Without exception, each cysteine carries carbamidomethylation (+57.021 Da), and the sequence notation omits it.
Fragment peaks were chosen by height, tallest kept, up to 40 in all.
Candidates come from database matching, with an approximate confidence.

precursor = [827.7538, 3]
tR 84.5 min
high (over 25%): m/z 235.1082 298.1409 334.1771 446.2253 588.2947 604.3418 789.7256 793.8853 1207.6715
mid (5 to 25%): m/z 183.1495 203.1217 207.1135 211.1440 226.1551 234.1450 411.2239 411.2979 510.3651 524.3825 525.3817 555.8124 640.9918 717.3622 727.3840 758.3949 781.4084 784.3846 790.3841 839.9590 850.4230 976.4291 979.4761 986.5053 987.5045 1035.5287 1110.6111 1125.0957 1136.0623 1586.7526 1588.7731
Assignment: LPAELQELPGLTHQYWSAPSDK picked at isotope +1
Conf.: high, 85%
Other possibilities: LPAELQ(deam)ELPGLTHQYWSAPSDK (very low, 5%)
Either deamidation, or the instrument picked a heavier isotope.
PTMs: none
Calculated mass: 2479.2383 Da
Matched intensity: 27%
Bonds covered: 7 of 21
Source protein: DNA repair nuclease/redox regulator APEX1 (Apex1, P28352)
Residues: 103-124
Organism: Mus musculus
Neutral mass: 2480.240 Da (M+1 peak)
Fragment matches, assuming the first: 183.1495 a2, 211.1440 b2, 298.1409 int PAE, 411.2239 b4, 446.2253 y4, 781.4084 b7, 789.7256 y21(3+), 790.3841 y7, 793.8853 y14(2+), 850.4230 y15(2+), 1035.5287 y18(2+), 1586.7526 y14

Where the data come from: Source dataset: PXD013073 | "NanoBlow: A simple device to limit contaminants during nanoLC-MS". Source organism: Mus musculus. Recorded for this sample: material: brain tryptic digest; dose: 100 ng peptide injected. The proteins had been digested by trypsin. Fragmentation was carried out by HCD, with Q Exactive as the instrument.